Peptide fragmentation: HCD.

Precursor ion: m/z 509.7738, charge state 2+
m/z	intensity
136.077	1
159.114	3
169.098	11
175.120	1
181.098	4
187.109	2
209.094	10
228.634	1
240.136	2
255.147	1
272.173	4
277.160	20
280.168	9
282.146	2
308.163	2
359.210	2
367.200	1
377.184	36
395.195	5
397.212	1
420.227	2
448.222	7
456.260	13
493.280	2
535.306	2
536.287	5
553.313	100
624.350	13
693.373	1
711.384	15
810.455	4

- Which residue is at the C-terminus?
  Arginine, i.e. R.

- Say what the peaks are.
  175.12,y1 +R
272.17,y2 +P
359.21,y3 +S
456.26,y4 +P
553.31,y5 +P
277.16,y5^2+
624.35,y6 +A
711.38,y7 +S
810.46,y8 +V
209.09,b2 +(pyro)-QP
308.16,b3 +V
395.20,b4 +S
255.15,y2-NH3
535.31,y5-H2O
536.29,y5-NH3
693.37,y7-H2O
377.18,b4-H2O
448.22,b5-H2O
181.10,a2
280.17,a3
367.20,a4
159.11,int VS-CO
169.10,int AP
187.11,int VS
282.15,int PPS

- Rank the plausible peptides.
  (pyro)-QPVSAPPSPR
Estimated confidence: 0.99